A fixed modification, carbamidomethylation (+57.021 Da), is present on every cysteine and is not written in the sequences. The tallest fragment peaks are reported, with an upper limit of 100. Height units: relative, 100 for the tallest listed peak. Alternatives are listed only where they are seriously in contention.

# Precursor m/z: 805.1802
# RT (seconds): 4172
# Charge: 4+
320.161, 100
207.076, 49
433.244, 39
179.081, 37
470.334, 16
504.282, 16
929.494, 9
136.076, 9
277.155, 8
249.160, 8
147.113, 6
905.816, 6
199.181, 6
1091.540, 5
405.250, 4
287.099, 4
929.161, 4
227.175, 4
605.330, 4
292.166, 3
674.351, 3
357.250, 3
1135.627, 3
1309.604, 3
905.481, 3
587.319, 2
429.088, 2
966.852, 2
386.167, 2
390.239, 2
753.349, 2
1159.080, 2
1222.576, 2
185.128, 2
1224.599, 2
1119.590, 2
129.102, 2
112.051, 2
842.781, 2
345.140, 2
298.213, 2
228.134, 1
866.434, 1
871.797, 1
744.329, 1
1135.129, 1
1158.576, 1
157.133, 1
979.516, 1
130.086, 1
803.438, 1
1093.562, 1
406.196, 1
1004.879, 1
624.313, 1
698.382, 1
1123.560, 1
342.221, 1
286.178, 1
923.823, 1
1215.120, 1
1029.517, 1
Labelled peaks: 320.16 (b2) | 207.08 (b1) | 433.24 (b3) | 179.08 (a1) | 470.33 (y4) | 504.28 (b4) | 929.49 (y24+++ isotope) | 136.08 (imm. Y) | 147.11 (y1) | 905.82 (y23+++ isotope) | 199.18 (LI-CO internal) | 405.25 (a3) | 929.16 (y24+++) | 227.18 (LI internal) | 605.33 (b5) | 292.17 (a2) | 674.35 (b6-H2O) | 357.25 (y3) | 1135.63 (y19++ isotope) | 905.48 (y23+++) | 587.32 (b5-H2O) | 966.85 (y25+++) | 185.13 (IA internal) | 129.10 (y1-H2O) | 842.78 (y21+++) | 345.14 (SEQ internal) | 298.21 (LIA internal) | 871.80 (y22+++) | 1135.13 (y19++) | 157.13 (IA-CO internal) | 130.09 (y1-NH3) | 698.38 (y11++) | 286.18 (IAT internal)
Possible peptides:
1. [Carbamyl]-YLIATSEQPIAALHRDEWLRPEDLPIK (prob. 90%)
Modified residues: carbamylation on the N-terminus
Calculated mass: 3216.6931 Da
Precursor mass error: -0.5 ppm
From protein: Serine--tRNA ligase, cytoplasmic (SARS1, P49591)
Location: 267-293
Protein's organism: Homo sapiens
Residues the ladder does not order: E7-Q8, P9-D16, E17-D23, P25-I26

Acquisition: The specimen is from Homo sapiens. Sample conditions: clinical group: histologically normal; time: adult; material: CD4+ T cells; extract: basic reversed-phase peptide fractionation; method: basic reversed-phase fractionation, LTQ Orbitrap Velos; fraction: 13. Proteins were digested with trypsin. Fragmentation mode: HCD.